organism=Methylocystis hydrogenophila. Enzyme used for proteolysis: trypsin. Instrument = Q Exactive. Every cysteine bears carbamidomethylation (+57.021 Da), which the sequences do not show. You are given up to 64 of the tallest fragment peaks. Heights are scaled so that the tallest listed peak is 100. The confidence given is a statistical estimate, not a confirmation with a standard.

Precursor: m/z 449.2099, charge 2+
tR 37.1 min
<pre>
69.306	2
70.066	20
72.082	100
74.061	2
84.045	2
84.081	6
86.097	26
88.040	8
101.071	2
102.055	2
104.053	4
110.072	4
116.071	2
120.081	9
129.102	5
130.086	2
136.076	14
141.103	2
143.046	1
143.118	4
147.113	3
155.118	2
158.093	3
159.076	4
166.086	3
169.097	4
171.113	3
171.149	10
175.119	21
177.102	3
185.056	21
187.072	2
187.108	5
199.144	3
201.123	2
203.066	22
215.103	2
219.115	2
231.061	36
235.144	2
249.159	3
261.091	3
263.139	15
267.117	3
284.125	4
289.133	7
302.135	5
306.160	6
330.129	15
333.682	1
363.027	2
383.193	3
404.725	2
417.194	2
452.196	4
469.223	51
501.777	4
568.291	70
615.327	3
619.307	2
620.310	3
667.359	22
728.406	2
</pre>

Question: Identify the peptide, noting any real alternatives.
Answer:
1. DDVVYMR	99%

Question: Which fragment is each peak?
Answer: immonium V (72.082), a1 (88.040), immonium M (104.053), immonium Y (136.076), y1-17 (158.093), internal VV-28 (171.149), y1 (175.119), internal DV-28 (187.108), internal VV (199.144), a2 (203.066), internal DV (215.103), b2 (231.061), internal VY-28 (235.144), internal VY (263.139), y2-17 (289.133), a3 (302.135), y2 (306.160), b3 (330.129), y3-17 (452.196), y3 (469.223), y4 (568.291), y5 (667.359)

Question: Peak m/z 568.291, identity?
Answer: The identity of the m/z 568.291 peak is y4: the last 4 residues (VYMR), charge 1+.